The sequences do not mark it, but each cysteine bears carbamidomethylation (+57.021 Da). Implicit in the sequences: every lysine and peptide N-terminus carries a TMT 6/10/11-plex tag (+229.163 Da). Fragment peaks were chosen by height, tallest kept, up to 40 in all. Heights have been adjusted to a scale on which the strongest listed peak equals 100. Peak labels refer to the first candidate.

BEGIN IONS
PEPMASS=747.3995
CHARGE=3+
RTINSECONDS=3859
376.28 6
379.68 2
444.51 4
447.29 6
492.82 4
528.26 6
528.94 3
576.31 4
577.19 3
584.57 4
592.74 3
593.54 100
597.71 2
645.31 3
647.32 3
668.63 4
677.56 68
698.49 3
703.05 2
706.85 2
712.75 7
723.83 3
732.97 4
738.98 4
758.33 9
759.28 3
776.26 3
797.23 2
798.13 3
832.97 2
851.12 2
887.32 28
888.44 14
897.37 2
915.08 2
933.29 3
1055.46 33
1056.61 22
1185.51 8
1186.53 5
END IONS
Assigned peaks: y1 = 376.28 | y2 = 447.29 | y3 = 576.31 | y4 = 647.32 | y5 = 776.26 | y9 = 1185.51 | y9^2+ = 593.54 | y11^2+ = 677.56 | b5 = 645.31 | b6 = 758.33 | b7 = 887.32 | b9 = 1055.46 | b9^2+ = 528.26 | b14^2+ = 797.23 | b15^2+ = 832.97 | b13-18^2+ = 723.83 | b7 isotope = 888.44 | b9 isotope = 1056.61 | y9 isotope = 1186.53
Ranking:
1) ATGDAIEPAPPSQEAEAK - very high, 99%
Molecular formula: C91[13C]8H160N22[15N]2O34; Theoretical neutral mass: 2239.1738 Da; Precursor mass error: +1.3 ppm; Backbone bonds with an ion: 9 of 17; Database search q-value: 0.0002; Residues the ladder does not order: A1-A5, P8-A9, P10-Q13

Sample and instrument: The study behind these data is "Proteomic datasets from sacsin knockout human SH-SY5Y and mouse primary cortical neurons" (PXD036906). This sample is of Mus musculus origin. The proteins underwent trypsin digestion. Fragmentation mode: CID. Fragments were measured at unit resolution, so match them within 0.5 m/z.